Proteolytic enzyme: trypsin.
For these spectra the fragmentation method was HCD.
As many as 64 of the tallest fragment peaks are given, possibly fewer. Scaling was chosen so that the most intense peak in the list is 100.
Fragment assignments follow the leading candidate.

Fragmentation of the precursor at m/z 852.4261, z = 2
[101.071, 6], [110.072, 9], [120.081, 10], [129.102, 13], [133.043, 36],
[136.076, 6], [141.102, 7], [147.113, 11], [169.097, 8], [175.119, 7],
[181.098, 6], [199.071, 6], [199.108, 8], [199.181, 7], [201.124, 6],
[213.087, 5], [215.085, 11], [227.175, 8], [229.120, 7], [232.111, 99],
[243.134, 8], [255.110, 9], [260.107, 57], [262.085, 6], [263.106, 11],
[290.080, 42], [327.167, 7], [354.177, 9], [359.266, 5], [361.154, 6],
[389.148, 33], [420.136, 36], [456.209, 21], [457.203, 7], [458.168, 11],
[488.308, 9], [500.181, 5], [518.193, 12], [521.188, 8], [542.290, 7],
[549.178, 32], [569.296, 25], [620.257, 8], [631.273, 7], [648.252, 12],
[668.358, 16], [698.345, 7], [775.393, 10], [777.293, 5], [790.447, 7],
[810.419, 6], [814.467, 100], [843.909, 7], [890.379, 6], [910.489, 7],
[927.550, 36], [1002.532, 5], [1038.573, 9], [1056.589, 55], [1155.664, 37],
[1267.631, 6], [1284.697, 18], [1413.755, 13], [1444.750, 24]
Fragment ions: 814.467 y7; 232.111 a2; 260.107 b2; 1056.589 y9; 290.080 int C(cam)E; 1155.664 y10; 927.550 y8; 420.136 b3; 133.043 a1; 389.148 int VC(cam)E; 549.178 b4; 569.296 int PTQEL; 1444.750 y12; 456.209 int PTQE; 1284.697 y11; 668.358 int PTQELV; 129.102 y1-H2O; 518.193 int C(cam)EVE; 648.252 b5; 147.113 y1; 488.308 y4; 1038.573 y9-H2O; 243.134 int EL; 521.188 a4; 620.257 a5; 199.108 int PT; 843.909 p-NH3++; 327.167 int PTQ; 229.120 int EV; 262.085 int C(cam)E-CO; 890.379 b7; 181.098 int PT-H2O; 101.071 imm. Q; 201.124 int EV-CO; 777.293 b6; 359.266 y3
Leading candidate: C(cam)VC(cam)EVELPTQELVK, almost certain
Formula: C72H122N18O25S2; Precursor mass error: +6.2 ppm; Explained intensity: 79%; Bonds covered: 9 of 13; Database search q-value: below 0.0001